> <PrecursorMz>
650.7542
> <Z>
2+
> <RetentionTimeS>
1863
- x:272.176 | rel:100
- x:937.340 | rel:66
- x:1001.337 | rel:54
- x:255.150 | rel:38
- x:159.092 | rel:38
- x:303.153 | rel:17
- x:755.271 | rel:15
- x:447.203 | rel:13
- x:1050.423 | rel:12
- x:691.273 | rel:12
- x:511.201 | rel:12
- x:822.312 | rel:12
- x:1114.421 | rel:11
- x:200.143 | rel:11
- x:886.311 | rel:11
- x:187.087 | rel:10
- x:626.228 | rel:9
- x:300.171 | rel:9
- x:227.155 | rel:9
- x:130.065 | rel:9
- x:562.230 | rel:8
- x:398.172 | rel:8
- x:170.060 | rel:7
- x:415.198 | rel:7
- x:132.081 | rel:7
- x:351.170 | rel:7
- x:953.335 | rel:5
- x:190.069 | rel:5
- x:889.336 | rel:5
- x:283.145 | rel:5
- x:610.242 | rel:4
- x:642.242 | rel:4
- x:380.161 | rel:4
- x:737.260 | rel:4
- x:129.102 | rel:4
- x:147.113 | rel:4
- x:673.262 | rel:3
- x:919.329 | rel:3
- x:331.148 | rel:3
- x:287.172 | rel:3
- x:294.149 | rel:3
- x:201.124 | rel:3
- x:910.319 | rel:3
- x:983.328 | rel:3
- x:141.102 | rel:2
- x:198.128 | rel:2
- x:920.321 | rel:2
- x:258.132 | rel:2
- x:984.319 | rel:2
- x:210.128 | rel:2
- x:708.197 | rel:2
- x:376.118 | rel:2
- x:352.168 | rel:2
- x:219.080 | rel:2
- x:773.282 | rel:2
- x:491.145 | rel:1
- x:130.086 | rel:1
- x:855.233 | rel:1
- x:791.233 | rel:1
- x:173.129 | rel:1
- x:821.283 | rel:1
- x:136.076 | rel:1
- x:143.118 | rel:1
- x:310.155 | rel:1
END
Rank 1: WIDMEDC(+57.02)GM(+15.99)K
Conf.: 99%
Elemental formula: C53H81N13O19S3
Calculated mass: 1299.4934 Da
Precursor mass error: +0.4 ppm
Bond coverage: 9 of 9
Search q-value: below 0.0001
Measured neutral mass: 1299.494 Da
Stretches of unproven order: none
Annotated peaks:
y1-H2O+ 129.10
y1-NH3+ 130.09
y1+ 147.11
imm W 159.09
a2+ 272.18
y3-CH4SO+ 287.17
y2+ 294.15
b2+ 300.17
y3+ 351.17
internal DME 376.12
b3+ 415.20
y4-CH4SO+ 447.20
internal DMED 491.15
y4+ 511.20
y5-CH4SO+ 562.23
y5+ 626.23
p-NH3++ 642.24
y6-CH4SO+ 691.27
y6-H2O+ 737.26
y6+ 755.27
y7-CH4SO+ 822.31
y7+ 886.31
y8-CH4SO+ 937.34
y8-H2O+ 983.33
y8-NH3+ 984.32
y8+ 1001.34
y9-CH4SO+ 1050.42
y9+ 1114.42

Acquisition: The material is from Prevotella intermedia ATCC 25611 = DSM 20706. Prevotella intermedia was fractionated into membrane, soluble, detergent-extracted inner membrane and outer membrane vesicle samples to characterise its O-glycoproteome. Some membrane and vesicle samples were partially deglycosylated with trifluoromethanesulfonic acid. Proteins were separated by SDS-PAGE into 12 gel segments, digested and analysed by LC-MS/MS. Sample details: strain: ATCC 25611. Protease for the digest: trypsin. Mass spectrometer used: Orbitrap Fusion Lumos.